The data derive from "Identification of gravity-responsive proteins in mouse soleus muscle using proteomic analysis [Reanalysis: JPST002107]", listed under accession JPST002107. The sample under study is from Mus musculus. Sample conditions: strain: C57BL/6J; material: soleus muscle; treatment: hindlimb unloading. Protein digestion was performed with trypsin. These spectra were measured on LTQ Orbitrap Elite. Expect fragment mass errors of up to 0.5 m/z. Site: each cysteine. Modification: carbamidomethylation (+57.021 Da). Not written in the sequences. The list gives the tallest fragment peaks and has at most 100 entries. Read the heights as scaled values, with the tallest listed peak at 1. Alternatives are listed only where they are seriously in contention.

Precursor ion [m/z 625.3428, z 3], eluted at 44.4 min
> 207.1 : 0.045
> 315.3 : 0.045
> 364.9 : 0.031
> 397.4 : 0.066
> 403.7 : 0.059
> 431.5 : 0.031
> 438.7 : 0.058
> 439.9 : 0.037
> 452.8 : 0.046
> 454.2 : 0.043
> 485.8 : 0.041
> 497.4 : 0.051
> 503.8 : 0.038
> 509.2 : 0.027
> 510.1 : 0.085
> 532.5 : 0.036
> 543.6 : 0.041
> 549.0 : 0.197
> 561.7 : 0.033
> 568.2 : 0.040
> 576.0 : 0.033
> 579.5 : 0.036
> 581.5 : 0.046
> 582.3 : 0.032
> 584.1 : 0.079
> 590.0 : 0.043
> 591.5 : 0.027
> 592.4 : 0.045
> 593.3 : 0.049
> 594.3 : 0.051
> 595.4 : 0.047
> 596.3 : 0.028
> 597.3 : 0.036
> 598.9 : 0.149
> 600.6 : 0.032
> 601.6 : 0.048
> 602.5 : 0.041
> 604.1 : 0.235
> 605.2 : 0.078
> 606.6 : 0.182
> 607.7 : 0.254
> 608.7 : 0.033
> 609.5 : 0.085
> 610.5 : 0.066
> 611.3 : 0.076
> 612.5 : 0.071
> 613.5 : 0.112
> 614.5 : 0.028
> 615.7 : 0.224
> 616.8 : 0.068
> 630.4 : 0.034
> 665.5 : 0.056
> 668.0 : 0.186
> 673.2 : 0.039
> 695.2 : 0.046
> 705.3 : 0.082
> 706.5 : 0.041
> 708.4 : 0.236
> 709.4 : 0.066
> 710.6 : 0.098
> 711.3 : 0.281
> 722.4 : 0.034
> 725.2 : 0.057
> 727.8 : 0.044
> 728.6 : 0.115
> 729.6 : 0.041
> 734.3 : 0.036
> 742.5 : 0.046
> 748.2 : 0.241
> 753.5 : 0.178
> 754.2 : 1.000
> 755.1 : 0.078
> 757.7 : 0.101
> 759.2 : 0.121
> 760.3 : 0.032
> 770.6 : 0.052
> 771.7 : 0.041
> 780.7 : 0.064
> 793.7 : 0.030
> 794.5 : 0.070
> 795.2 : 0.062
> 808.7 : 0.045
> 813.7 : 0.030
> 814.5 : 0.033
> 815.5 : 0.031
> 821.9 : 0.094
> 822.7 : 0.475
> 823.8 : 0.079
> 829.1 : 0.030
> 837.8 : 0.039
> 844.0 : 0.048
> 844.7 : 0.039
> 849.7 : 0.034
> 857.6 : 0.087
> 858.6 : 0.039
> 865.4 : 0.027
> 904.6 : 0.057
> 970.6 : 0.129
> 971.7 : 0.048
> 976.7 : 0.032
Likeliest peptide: (+43.01)-ARPEPNPVIEGDLKPAK
Certainty: 30%
Lower-ranked matches: other, 70%
Explained peaks: 315.3 = y3 | 497.4 = b4 | 594.3 = b5 | 708.4 = b6 | 709.4 = b6 isotope | 710.6 = y7-18 | 728.6 = y7 | 729.6 = y7 isotope | 754.2 = y14^2 | 857.6 = y8 | 858.6 = y8 isotope | 904.6 = b8 | 970.6 = y9 | 971.7 = y9 isotope